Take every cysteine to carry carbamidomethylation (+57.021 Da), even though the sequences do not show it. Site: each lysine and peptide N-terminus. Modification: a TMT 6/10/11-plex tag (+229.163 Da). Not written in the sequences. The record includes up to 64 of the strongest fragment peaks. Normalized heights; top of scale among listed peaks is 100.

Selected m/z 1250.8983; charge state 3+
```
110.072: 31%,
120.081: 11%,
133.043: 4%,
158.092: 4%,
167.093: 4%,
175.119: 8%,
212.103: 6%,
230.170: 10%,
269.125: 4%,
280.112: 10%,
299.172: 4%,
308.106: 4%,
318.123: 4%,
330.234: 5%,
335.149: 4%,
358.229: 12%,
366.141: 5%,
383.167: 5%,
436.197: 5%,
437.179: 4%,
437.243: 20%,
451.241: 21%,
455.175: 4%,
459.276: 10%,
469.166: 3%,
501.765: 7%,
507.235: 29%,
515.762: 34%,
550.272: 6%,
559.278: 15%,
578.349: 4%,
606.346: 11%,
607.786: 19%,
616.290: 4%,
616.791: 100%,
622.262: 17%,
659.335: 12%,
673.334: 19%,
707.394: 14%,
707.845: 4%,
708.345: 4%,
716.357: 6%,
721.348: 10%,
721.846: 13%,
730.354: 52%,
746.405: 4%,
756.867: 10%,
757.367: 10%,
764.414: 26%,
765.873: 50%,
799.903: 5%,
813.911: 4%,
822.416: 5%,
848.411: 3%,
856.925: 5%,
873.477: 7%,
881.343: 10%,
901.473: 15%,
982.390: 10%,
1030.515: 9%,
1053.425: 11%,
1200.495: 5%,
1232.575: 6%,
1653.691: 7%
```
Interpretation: QTFTGHESDINAICFFPNGNAFATGSDDATCR
Confidence: secure
Close rivals: none in contention
Molecular formula: C157[13C]4H237N44[15N]O55S2
Monoisotopic mass: 3749.6678 Da
Matched intensity: 89%
Organism: Mus musculus
Order taken from the database: C14-F16, P17-A21, G25-D27
Explained peaks: y1 at 175.12; y2 at 335.15; y3 at 436.20; y4 at 507.24; y5 at 622.26; y8 at 881.34; y9 at 982.39; y10 at 1053.43; y11 at 1200.50; y16 at 1653.69; b1 at 358.23; b2 at 459.28; b3 at 606.35; b4 at 707.39; b5 at 764.41; b6 at 901.47; b6++ at 451.24; b7 at 1030.52; b7++ at 515.76; b8++ at 559.28; b9 at 1232.58; b9++ at 616.79; b10++ at 673.33; b11++ at 730.35; b12++ at 765.87; b13++ at 822.42; y1-NH3 at 158.09; y2-NH3 at 318.12; b5-H2O at 746.41; b8-H2O++ at 550.27; b9-H2O++ at 607.79; b11-H2O++ at 721.35; b11-NH3++ at 721.85; b12-H2O++ at 756.87; b12-NH3++ at 757.37; a1 at 330.23; a3 at 578.35; a6 at 873.48; int(PN) at 212.10; int(PNG) at 269.13; int(CF-CO) at 280.11; int(INA) at 299.17; int(CF) at 308.11; int(PNGN) at 383.17; int(CFF) at 455.18; int(HESD) at 469.17; imm H at 110.07; imm F at 120.08; imm C(cam) at 133.04; whole tag at 230.17

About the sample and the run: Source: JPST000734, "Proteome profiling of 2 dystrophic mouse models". Sample: Mus musculus. Conditions of this sample: strain: C57BL/6 background; material: tibialis anterior muscle; health: mixed: healthy and Duchenne muscular dystrophy models; multiplexed genotypes: wild type, mdx, mdx52 (3 mice each); fraction: IEF fraction 24. Enzyme: trypsin. Note that the data were acquired on Q Exactive with HCD fragmentation.